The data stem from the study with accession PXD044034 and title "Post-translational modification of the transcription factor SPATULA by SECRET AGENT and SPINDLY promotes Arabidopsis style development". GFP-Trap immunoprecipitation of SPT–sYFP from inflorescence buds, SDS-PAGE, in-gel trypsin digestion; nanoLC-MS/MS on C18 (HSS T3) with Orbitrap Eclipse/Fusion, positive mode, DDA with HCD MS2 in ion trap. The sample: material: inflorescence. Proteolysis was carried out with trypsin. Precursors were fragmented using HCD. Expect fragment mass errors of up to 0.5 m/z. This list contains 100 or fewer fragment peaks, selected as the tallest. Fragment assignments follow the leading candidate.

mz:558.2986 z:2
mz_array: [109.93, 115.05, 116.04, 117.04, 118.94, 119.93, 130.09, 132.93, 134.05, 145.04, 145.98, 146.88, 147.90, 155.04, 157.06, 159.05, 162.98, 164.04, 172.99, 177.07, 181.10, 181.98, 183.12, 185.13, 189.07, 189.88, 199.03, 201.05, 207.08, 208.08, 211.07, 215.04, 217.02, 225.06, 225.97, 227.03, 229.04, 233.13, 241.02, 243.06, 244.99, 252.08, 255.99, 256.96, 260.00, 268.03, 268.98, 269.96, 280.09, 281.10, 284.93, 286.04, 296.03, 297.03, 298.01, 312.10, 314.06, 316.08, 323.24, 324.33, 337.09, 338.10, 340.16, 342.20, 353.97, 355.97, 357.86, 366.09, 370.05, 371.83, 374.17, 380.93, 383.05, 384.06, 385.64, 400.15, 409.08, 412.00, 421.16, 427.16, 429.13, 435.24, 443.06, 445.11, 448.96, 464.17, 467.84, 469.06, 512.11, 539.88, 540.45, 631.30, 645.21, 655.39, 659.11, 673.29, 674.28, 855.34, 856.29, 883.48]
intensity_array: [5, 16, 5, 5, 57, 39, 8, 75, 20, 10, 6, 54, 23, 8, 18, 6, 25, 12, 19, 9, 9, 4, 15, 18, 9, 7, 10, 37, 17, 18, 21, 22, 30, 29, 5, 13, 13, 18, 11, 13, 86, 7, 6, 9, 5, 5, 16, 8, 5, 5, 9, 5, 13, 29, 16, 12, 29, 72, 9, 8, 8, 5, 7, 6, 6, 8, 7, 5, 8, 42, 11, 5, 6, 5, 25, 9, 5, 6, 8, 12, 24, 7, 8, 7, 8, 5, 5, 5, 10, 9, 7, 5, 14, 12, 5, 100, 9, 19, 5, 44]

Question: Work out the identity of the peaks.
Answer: 673.29 [b6] | 883.48 [b8] | 225.06 [b2] | 429.13 [b4] | 233.13 [y2] | 207.08 [b2-H2O] | 674.28 [b6 13C]

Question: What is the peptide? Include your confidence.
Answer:
* SHFGPFPLLT, probability 99%

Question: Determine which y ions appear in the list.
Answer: y2.

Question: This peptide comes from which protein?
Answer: Transcription factor SPATULA (SPT, Q9FUA4), residues 321 to 330 (not unique: other genes encoding it, 3).